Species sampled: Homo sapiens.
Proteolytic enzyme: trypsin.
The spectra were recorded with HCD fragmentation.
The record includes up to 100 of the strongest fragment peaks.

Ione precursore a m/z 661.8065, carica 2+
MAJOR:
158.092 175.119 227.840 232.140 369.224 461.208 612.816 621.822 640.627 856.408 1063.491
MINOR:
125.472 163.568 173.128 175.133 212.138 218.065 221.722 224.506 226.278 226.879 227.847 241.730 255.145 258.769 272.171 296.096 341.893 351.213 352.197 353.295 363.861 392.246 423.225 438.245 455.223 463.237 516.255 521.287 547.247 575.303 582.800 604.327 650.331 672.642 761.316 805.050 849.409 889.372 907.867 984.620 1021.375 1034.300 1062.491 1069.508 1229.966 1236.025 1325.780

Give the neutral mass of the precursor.
It is 1321.598 Da, since (m/z − 1.00728) × 2 gives that value.

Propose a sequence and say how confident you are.
[+304.2071]-SEEHS[+79.9663]PPR [high, 99%]

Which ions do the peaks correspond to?
158.09  y1-17
175.12  y1
255.15  y2-17
272.17  y2
351.21  y3-18
352.20  y3-17
369.22  y3
392.25  b1
438.25  y4-98
521.29  b2
575.30  y5-98
612.82  p-98(2+)
650.33  b3
856.41  b5-98

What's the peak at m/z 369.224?
Ion y3 is the peak at m/z 369.224: the last 3 residues (PPR), charge 1+.

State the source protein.
RNA-binding protein 12B (RBM12B, Q8IXT5), residues 250 to 257.

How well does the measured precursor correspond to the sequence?
theoretical_mz=661.8067; error=-0.3 ppm.

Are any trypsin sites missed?
No.